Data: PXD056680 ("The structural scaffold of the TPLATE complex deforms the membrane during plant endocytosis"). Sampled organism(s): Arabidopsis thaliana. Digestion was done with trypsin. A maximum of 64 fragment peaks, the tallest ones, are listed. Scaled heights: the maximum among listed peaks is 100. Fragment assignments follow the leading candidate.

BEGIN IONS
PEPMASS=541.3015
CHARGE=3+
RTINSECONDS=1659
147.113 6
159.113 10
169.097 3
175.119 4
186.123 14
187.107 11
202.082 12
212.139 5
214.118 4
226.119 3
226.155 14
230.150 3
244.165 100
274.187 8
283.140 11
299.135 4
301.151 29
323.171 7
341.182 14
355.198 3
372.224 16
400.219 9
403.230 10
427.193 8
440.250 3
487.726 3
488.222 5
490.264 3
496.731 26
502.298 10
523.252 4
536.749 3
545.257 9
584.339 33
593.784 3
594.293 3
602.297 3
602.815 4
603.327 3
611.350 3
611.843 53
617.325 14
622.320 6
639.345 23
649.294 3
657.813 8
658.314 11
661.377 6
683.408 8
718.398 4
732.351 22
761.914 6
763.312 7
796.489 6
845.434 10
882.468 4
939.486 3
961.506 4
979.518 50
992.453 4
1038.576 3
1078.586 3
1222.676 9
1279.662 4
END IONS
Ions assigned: y2 (244.165), y11(2+) (611.843), y5 (584.339), b3 (301.151), internal PSNQLV (639.345), a4 (372.224), internal NV-CO (186.123), y2-H2O (226.155), y3-H2O (341.182), internal SN (202.082), b2 (187.107), b3-H2O (283.140), a2 (159.113), b4 (400.219), y11 (1222.676), internal PSNQ (427.193), y6 (683.408), y1 (147.113), y12(2+) (661.377), y14(2+) (761.914), y7 (796.489), internal NV (214.118), internal PSN (299.135), y13(2+) (718.398), internal VPKD (440.250), y11-NH3(2+) (603.327), b9 (939.486), b2-H2O (169.097)
Putative IDs:
#1 VSNVPSNQLVPKDPK, probability 0.99
Modifications: none
Elemental formula: C71H120N20O23
Error: -0.5 ppm
Share of listed intensity explained: 61%
Backbone bonds with an ion: 9 of 14
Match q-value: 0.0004
Order not shown by the fragments: P5-Q8, P11-D13